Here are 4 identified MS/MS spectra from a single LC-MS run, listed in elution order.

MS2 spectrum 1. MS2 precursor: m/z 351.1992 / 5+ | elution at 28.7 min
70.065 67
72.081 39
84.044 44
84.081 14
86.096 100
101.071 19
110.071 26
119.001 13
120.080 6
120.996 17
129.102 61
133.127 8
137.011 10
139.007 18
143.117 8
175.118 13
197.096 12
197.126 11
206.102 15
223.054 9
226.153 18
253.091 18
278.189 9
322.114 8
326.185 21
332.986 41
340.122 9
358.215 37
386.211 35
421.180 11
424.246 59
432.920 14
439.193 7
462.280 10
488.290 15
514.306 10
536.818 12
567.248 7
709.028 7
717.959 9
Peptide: DHSVQLPKPVHKPNR [0.99]
Bond coverage: 11 of 14
Protein's organism: Homo sapiens
Order not fixed by the main ion series: D1-H2, P9-V10, P13-N14
Matched peaks: 86.096 = immonium L/I, 70.065 = immonium P, 424.246 = y7(2+), 84.044 = immonium Q-NH3, 72.081 = immonium V, 358.215 = y9(3+), 386.211 = y3, 110.071 = immonium H, 326.185 = y5(2+), 101.071 = immonium Q, 253.091 = b2, 226.153 = internal PK, 488.290 = y8(2+), 84.081 = immonium K-NH3, 175.118 = y1, 536.818 = y9(2+), 421.180 = b4-H2O, 197.126 = internal PV, 514.306 = y4, 462.280 = internal KPVH, 340.122 = b3, 322.114 = b3-H2O, 567.248 = b5, 439.193 = b4

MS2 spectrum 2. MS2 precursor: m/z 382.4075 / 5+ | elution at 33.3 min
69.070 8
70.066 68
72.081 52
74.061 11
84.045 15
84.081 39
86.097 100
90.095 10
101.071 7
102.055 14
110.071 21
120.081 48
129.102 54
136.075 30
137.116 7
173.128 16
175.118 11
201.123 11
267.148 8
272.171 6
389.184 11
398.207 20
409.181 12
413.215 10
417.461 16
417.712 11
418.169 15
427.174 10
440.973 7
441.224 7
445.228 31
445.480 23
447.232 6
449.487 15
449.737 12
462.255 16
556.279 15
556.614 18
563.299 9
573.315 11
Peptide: IKGEKDWQKYETARR [0.90]
Bond coverage: 5 of 14
Protein's organism: Homo sapiens
Order not fixed by the main ion series: I1-K2, G3-D6, W7-Q8, Y10-R14
Matched peaks: 86.097 = immonium L/I, 84.081 = immonium K-NH3, 136.075 = immonium Y, 398.207 = y6(2+), 556.614 = y13(3+) M+1, 462.255 = y7(2+), 84.045 = immonium E-H2O, 556.279 = y13(3+), 102.055 = immonium E, 74.061 = immonium T, 175.118 = y1, 413.215 = y9(3+), 101.071 = immonium Q

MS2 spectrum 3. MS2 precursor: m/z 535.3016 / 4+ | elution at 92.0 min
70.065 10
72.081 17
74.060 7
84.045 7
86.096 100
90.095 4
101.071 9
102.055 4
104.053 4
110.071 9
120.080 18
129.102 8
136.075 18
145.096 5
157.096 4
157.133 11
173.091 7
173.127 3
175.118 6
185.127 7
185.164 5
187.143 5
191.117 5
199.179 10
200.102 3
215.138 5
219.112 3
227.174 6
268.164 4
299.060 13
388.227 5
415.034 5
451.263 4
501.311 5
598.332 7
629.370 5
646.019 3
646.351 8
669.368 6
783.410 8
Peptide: LAQFVEHWKELKQLAAAR [0.90]
Bond coverage: 5 of 17
Protein's organism: Homo sapiens
Order not fixed by the main ion series: L1-A2, Q3-K12
Matched peaks: 86.096 = immonium L/I, 120.080 = immonium F, 72.081 = immonium V, 157.133 = a2, 110.071 = immonium H, 101.071 = immonium Q, 84.045 = immonium E-H2O, 185.127 = b2, 175.118 = y1, 388.227 = y4, 501.311 = y5, 629.370 = y6, 102.055 = immonium E, 200.102 = internal AQ

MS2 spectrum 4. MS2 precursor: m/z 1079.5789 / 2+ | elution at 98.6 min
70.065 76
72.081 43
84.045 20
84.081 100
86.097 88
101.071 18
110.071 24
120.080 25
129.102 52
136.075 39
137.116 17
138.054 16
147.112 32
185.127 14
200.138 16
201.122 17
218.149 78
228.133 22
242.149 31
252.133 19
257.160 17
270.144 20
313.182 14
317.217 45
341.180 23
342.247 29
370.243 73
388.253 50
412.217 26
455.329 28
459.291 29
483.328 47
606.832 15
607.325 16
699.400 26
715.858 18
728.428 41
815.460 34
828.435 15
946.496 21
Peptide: KGAILSEEELAAMSPTAAAVAK [0.99]
Bond coverage: 13 of 21
Protein's organism: Homo sapiens
Order not fixed by the main ion series: K1-A3, S6-E7, E9-A12, P15-A17
Matched peaks: 84.081 = immonium K-NH3, 86.097 = immonium L/I, 218.149 = y2, 70.065 = immonium P, 370.243 = b4, 129.102 = y1-H2O, 388.253 = y4, 483.328 = b5, 317.217 = y3, 72.081 = immonium V, 728.428 = y8, 815.460 = y9, 147.112 = y1, 242.149 = internal GAI, 459.291 = y5, 342.247 = a4, 455.329 = a5, 412.217 = internal PTAAA, 699.400 = b7, 341.180 = internal PTAA, 946.496 = y10, 84.045 = immonium E-H2O, 270.144 = internal PTA, 252.133 = internal PTA-H2O, 715.858 = b14(2+), 257.160 = b3, 201.122 = y2-NH3, 200.138 = y2-H2O, 828.435 = b8, 185.127 = internal AI

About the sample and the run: The sample analysed here came from Homo sapiens. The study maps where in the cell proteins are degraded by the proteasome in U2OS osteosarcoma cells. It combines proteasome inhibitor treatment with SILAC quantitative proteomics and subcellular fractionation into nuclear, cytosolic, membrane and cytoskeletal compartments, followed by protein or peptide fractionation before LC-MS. For digestion, trypsin was used. Ions fragmented via HCD.